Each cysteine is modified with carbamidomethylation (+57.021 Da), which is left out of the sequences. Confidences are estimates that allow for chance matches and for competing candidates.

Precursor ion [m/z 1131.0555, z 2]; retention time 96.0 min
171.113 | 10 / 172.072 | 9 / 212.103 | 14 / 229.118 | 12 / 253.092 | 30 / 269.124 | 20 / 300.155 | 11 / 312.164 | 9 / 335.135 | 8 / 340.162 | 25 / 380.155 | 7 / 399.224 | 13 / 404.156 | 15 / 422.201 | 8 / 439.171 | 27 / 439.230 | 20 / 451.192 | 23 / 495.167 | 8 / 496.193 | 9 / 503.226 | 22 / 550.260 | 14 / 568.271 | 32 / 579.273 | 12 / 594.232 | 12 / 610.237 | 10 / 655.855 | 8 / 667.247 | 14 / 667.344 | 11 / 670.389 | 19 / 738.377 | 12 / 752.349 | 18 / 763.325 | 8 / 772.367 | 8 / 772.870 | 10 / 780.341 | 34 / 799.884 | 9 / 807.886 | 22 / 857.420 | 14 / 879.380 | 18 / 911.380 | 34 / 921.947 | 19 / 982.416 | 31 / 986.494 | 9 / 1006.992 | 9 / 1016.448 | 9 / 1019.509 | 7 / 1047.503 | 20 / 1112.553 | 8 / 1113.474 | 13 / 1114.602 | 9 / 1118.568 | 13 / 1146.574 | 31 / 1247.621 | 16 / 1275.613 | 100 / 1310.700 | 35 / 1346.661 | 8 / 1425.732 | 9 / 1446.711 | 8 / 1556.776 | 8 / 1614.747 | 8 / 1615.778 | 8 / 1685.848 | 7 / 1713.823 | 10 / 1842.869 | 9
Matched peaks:
y10	986.494
b4	579.273
b9	1047.503
b10 +V	1146.574
b11 +E	1275.613
b14^2 +PNG	772.367
b15 +A	1614.747
b15^2	807.886
b16 +V	1713.823
b16^2	857.420
b17 +E	1842.869
b17^2	921.947
b19^2 +VA	1006.992
a9	1019.509
a10	1118.568
a11	1247.621
a16	1685.848
internal PNG	269.124
internal AVE	300.155
internal PNGA	340.162
internal GIVE	399.224
internal PNGAV	439.230
internal PNGAVE	568.271
b14^2 13C	772.870
Candidates, best first:
- YCVRPNSGIVEPNGAVEVAVM (prob. 90%)
Precursor error: -0.7 ppm | Protein: MSP domain-containing protein (NEMVEDRAFT_v1g111113, A7SAN7) | Position in protein: 52-72 | Organism: Nematostella vectensis | Termini: one end was not made by the enzyme

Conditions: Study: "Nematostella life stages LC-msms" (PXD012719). The analysed material came from Nematostella vectensis. Protease: trypsin. For these measurements the instrument was Q Exactive and fragmentation was done by HCD.